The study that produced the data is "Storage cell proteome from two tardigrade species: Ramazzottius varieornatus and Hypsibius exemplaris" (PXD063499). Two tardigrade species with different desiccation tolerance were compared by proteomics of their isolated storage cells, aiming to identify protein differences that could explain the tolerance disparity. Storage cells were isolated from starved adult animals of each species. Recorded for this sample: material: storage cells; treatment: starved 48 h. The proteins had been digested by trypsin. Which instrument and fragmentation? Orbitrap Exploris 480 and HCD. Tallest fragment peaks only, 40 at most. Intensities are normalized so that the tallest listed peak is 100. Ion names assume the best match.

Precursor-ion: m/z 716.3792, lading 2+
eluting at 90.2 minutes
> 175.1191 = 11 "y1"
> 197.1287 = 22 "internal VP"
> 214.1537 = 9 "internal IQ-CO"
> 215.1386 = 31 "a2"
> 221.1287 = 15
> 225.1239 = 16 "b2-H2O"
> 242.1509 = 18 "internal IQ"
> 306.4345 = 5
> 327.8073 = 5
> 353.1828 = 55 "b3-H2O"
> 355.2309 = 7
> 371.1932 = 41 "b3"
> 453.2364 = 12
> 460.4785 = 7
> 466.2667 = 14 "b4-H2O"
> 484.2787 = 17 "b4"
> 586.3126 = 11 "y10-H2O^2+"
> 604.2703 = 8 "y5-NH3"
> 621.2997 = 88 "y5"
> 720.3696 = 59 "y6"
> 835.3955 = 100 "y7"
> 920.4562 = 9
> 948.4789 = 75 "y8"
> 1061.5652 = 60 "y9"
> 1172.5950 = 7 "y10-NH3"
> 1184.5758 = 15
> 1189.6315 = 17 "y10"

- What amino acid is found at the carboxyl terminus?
  Arginine, written R.

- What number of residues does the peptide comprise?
  It has 12 residues.

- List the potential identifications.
  * EIQLIDVPGYER (firm, 99%)